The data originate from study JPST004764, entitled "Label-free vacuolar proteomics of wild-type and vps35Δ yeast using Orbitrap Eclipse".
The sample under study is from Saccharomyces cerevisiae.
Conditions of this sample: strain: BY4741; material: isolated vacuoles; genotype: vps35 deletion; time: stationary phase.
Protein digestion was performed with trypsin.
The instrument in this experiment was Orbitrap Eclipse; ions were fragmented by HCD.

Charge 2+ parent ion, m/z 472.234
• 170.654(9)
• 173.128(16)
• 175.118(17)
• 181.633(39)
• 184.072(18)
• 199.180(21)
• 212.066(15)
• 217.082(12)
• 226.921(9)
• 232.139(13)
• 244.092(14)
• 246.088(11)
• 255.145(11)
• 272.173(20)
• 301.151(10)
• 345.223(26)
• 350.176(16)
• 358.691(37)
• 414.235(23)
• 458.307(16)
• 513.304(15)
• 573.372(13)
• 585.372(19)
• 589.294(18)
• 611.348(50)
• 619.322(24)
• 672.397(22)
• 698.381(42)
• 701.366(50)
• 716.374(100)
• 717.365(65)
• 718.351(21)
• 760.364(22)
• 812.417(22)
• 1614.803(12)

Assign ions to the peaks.
y1 at 175.118, b2 at 246.088, y2-17 at 255.145, y2 at 272.173, y5 at 611.348, y6 at 698.381, y7 at 812.417

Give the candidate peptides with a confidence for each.
* MNSPELPR (0.99)

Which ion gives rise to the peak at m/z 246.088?
What appears at m/z 246.088 is b2, namely the first 2 residues (MN), charge 1+.

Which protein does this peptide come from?
Regulatory protein ADR1 (ADR1, P07248), residues 1060 to 1067.